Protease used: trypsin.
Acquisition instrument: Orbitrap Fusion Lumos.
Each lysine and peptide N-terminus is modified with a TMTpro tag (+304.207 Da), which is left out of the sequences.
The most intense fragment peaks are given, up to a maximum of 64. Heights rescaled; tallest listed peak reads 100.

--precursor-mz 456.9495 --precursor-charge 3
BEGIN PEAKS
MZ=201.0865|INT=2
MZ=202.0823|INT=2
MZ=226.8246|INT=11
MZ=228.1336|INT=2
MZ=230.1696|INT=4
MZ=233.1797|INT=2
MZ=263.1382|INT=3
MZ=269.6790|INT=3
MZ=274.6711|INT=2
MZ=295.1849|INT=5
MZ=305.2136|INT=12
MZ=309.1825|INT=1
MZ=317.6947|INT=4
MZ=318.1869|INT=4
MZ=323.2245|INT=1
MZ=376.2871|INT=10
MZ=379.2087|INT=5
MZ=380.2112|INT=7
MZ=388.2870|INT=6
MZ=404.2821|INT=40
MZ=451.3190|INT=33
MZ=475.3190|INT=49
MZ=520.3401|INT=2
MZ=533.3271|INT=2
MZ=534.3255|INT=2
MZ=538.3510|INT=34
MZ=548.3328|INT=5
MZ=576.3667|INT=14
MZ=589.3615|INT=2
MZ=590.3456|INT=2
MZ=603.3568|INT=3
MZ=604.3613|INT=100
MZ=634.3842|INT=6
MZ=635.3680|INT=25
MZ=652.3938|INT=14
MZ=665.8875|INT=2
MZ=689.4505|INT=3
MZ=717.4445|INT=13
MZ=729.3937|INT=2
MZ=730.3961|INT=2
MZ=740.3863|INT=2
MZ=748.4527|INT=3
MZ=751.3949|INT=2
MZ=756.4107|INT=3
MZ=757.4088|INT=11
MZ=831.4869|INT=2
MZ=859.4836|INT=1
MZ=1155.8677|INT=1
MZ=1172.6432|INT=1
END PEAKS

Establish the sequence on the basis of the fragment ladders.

Precursor m/z 456.9495, charge 3+, neutral mass 1367.827 Da.

y series, reading in from the C-terminus, initial value water plus a proton (19.018):
y1 451.3190: +432.3012 = K(+304.21)
y2 538.3510: +87.0320 = S
y3 652.3938: +114.0428 = N
Difference between MH+ and the last y ion: 716.44 = a gap of unknown composition

b series from the N-terminal end, starting value H+ (1.007):
b1 404.2821: +403.2748 = V with the terminal +304.21
b2 475.3190: +71.0369 = A
b3 604.3613: +129.0423 = E
b4 717.4445: +113.0832 = L/I
b5 831.4869: +114.0424 = N
Whole peptide (MH+, less water) minus the last b ion: 519.34 = possibly K(+304.21) + S (order not shown)

Assigned peptide VAELNSK, theoretical mass 1367.827 Da. Note that the steps do not separate L from I.

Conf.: 0.99
Marked peaks: 201.0865 [AE internal], 202.0823 [NS internal], 228.1336 [LN internal], 269.6790 [y2 2+], 305.2136 [whole tag], 317.6947 [y3-H2O 2+], 318.1869 [y3-NH3 2+], 376.2871 [a1], 404.2821 [b1], 451.3190 [y1], 475.3190 [b2], 520.3401 [y2-H2O], 538.3510 [y2], 576.3667 [a3], 604.3613 [b3], 634.3842 [y3-H2O], 635.3680 [y3-NH3], 652.3938 [y3], 689.4505 [a4], 717.4445 [b4], 748.4527 [y4-NH3], 831.4869 [b5]